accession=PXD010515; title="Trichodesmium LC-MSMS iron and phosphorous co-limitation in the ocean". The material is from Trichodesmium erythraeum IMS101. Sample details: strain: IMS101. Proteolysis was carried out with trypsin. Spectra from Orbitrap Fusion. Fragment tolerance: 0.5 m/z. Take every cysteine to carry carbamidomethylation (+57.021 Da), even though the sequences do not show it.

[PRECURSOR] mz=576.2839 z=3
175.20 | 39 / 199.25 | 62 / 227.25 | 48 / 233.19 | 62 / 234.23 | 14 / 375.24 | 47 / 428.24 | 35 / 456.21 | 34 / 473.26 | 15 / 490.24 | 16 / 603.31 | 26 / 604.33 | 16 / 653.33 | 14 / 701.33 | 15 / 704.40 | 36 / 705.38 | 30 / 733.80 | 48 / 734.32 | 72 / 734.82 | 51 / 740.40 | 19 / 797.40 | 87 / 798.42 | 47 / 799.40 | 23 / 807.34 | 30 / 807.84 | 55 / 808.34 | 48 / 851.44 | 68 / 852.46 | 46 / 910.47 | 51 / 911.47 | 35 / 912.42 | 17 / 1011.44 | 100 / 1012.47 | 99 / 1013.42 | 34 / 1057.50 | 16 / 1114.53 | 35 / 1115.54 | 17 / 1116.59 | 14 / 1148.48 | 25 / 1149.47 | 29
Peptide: IFGGGFHCFTLDTVR
Assignment confidence: 0.99
Modified residues: only the fixed ones; Formula: C79H115N21O21S; Mass error: +0.1 ppm; Bond coverage: 9 of 14; Species: Trichodesmium erythraeum; Measured neutral mass: 1725.830 Da; Residues whose order the peaks leave open: G3-F6, D12-V14
Interpreted peaks: 175.20 is y1, 233.19 is a2, 375.24 is y3 or b4, 473.26 is y4-NH3, 490.24 is y4, 603.31 is y5, 704.40 is y6, 734.32 is y13^2+, 807.84 is y14^2+, 851.44 is y7, 852.46 is y7 isotope, 1011.44 is y8, 1148.48 is y9